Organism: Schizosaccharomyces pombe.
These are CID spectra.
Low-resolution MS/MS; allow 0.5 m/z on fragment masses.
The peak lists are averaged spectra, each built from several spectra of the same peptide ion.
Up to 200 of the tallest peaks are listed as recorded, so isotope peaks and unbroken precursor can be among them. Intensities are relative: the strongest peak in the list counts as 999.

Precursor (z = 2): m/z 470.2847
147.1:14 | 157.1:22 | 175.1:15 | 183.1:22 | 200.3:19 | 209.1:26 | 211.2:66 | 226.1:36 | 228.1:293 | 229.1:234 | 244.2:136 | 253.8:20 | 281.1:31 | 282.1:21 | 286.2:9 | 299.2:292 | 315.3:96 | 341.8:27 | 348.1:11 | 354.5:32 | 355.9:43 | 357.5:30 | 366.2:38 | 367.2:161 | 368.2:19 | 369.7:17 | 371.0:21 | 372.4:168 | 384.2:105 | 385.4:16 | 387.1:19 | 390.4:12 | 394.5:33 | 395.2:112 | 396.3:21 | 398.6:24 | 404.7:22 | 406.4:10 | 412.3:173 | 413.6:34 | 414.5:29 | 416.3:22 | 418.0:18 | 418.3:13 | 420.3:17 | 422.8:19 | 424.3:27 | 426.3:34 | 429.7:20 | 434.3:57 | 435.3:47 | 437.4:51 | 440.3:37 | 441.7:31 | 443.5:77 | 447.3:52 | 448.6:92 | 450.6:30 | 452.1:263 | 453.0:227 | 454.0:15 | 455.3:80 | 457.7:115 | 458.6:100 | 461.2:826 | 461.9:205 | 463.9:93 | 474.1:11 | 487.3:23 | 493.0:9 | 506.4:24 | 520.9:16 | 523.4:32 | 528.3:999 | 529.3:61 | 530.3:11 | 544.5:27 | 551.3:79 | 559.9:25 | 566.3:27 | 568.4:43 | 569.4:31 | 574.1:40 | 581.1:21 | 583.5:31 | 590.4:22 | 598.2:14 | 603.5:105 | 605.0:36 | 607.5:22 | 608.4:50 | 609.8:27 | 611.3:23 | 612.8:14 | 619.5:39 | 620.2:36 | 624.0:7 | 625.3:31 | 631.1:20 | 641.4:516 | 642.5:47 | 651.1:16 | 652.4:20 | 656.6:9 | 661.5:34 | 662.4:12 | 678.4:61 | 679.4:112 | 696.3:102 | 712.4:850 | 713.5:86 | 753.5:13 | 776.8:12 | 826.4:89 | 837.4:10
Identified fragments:
| m/z | ion |
|---|---|
| 528.3 | y6 |
| 712.4 | y8 |
| 461.2 | precursor-H2O²⁺ |
| 641.4 | y7 |
| 228.1 | b2 |
| 299.2 | b3 |
| 412.3 | b4 |
| 372.4 | y4 |
| 244.2 | y2 |
| 679.4 | b8-NH3 |
| 395.2 | b4-NH3 |
| 384.2 | a4 |
| 696.3 | b8 |
| 315.3 | y3 |
| 826.4 | y9 |
| 713.5 | y8 M+1 |
| 551.3 | b6-NH3 |
| 211.2 | b2-NH3 |
| 529.3 | y6 M+1 |
| 678.4 | b8-H2O |
| 608.4 | b7-NH3 |
| 642.5 | y7 M+1 |
| 568.4 | b6 |
| 625.3 | b7 |
| 281.1 | b3-H2O |
| 396.3 | b4-NH3 M+1 |
Sequences that fit:
1. LNAIGVGAPK 99%
Explained intensity: 60% | Bonds covered: 7 of 9 | Protein: Response regulator mcs4 (mcs4, P87323) | Species: Schizosaccharomyces pombe | Residues whose order the peaks leave open: G5-V6, P9-K10